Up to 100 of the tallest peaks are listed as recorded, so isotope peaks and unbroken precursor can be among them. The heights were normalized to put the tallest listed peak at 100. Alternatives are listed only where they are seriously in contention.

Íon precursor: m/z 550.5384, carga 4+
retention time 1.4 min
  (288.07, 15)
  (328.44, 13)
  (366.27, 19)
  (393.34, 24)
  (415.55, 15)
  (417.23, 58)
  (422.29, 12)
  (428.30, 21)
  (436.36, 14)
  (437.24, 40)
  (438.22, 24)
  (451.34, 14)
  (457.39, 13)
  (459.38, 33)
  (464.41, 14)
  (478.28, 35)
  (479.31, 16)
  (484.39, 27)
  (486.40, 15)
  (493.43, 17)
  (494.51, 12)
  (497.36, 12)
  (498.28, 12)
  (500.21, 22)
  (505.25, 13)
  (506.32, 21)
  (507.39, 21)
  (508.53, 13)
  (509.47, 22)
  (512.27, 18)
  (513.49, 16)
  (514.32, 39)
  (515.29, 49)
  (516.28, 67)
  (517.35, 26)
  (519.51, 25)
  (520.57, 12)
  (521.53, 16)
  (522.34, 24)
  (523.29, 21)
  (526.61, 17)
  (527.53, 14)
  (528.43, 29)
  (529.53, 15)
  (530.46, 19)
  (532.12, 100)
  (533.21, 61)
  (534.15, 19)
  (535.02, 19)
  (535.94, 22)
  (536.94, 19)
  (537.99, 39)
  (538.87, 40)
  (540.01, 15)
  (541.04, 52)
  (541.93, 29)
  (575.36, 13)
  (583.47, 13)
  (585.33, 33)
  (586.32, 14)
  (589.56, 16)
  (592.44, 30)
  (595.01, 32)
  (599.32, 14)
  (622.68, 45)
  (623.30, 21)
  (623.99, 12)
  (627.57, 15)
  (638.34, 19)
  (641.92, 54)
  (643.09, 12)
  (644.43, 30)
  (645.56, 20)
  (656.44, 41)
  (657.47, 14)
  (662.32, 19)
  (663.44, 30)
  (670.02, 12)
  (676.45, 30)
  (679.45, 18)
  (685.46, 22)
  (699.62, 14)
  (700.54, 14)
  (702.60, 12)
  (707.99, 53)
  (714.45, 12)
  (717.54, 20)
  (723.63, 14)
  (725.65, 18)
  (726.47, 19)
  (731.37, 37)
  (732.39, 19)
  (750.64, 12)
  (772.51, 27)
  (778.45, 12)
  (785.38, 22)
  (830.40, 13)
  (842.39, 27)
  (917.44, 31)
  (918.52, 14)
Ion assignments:
417.23: y3 +ELR
516.28: y4 +V
644.43: y5 +Q
731.37: y6 +S
830.40: y7 +V
917.44: y8 +S
459.38: y8²⁺
622.68: y11²⁺ +NNV
679.45: y12²⁺ +L
707.99: y13²⁺ +G
772.51: y14²⁺ +E
514.32: b4
585.33: b5 +A
656.44: b6 +A
785.38: b7 +E
592.44: b11²⁺
641.92: b12²⁺ +V
685.46: b13²⁺ +S
778.45: b15²⁺ +VS
498.28: y4-H2O
638.34: b6-H2O
842.39: b8 or b16²⁺
517.35: y4 isotope
586.32: b5 isotope
657.47: b6 isotope
732.39: y6 isotope
918.52: y8 isotope
Best hit: VLDWAAEGLNNVSVSQVELR
Chance of being right: 99%
Other candidates: none
PTMs: none
Chemical formula: C96H155N27O32
Theoretical neutral mass: 2198.1331 Da
Error: -3.9 ppm
Observed mass: 2198.124 Da
Order not shown by the fragments: V1-W4, E18-R20

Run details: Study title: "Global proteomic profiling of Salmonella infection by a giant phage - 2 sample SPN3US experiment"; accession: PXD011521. The proteins were cleaved with trypsin. Instrument = LTQ Orbitrap Velos. MS2 resolution: low (0.5 m/z tolerance).